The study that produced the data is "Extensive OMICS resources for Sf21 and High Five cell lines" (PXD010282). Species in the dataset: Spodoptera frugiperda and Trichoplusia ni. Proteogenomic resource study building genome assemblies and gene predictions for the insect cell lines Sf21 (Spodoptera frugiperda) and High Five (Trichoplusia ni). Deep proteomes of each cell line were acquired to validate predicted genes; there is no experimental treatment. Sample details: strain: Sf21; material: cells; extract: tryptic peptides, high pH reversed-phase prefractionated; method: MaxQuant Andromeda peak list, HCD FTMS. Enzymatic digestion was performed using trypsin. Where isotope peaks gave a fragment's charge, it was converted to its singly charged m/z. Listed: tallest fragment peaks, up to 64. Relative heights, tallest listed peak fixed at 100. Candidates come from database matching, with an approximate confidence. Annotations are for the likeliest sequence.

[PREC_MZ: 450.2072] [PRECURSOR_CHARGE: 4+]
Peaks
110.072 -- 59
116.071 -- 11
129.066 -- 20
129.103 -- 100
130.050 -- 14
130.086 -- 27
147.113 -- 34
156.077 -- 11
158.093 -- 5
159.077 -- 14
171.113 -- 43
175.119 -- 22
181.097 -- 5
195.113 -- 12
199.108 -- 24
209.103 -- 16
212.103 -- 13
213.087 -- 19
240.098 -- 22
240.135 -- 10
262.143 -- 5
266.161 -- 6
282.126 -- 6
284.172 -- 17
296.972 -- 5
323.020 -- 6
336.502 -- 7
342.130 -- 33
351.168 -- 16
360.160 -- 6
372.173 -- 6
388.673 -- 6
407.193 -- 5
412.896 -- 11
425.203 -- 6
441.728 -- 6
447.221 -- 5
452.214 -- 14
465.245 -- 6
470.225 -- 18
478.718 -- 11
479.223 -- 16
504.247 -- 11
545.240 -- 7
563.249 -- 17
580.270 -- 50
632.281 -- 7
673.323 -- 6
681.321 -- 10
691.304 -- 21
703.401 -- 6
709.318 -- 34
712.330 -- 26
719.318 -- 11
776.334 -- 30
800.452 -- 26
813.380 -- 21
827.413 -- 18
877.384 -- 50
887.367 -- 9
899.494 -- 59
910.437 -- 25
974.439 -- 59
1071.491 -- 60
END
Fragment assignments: y1 +K (147.11) | y2 +H (284.17) | y5 +SNM[+15.9949] (632.28) | y6 +S (719.32) | y6++ (360.16) | y7 +G (776.33) | y7++ (388.67) | y8 +T (877.38) | y9 +P (974.44) | y10 +P (1071.49) | y1-H2O (129.10) | y1-NH3 (130.09) | y2-H2O (266.16) | y9-CH4SO (910.44) | y9-H2O++ (478.72) | b2-H2O (240.10) | b4-H2O (465.25) | b5-H2O (580.27) | b6-H2O (709.32) | b8-H2O++ (452.21) | int. TG (159.08) | int. PT-CO (171.11) | int. PT-H2O (181.10) | int. PP (195.11) | int. PT (199.11) | int. PD (213.09) | int. PDE (342.13) | int. EPPT (425.20) | int. KPDE (470.23) | imm(H) (110.07)
Candidate peptides:
1. EQKPDEPPTGSSNM[+15.9949]HK - 99%
Chemical formula: C73H116N22O29S
Precursor error: -0.1 ppm
Share of listed intensity explained: 64%
Backbone bonds with an ion: 8 of 15
Observed mass: 1796.800 Da
Order not shown by the fragments: E1-E6, S12-M14